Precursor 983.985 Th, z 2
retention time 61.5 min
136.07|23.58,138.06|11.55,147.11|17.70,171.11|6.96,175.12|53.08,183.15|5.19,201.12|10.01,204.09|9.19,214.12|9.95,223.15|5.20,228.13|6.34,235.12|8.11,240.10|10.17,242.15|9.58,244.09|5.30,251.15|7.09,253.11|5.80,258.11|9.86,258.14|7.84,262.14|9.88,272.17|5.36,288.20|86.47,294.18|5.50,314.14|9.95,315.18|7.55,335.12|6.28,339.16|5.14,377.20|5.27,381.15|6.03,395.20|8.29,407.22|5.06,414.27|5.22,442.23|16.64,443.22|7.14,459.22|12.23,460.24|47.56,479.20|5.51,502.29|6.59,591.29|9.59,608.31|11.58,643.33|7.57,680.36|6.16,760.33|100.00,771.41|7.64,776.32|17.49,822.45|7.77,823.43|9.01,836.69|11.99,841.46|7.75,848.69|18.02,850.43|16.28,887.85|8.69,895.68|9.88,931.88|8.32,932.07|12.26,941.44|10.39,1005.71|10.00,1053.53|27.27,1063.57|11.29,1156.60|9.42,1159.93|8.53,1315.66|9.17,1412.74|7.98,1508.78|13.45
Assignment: KEHNVELPIM[+15.9949]YHPTDK
Confidence in the match: highly likely, 90%
PTMs: oxidation on M10 | Calculated mass: 1965.9618 Da | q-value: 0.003 | From protein: Glutathione S-transferase 3, mitochondrial (A0A5K4FCX1) | Taxon: Schistosoma mansoni | Observed mass: 1965.955 Da
Interpreted peaks: 460.24: y4; 1053.53: y9-64; 147.11: y1; 442.23: y4-18; 850.43: b7; 608.31: b5; 262.14: y2; 591.29: b5-17; 395.20: b3; 258.14: b2; 822.45: a7

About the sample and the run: The sample material stems from Schistosoma mansoni. The sample: material: male posterior third (back end); time: adult, 45 days after mouse infection; sex: male. Protease for the digest: trypsin.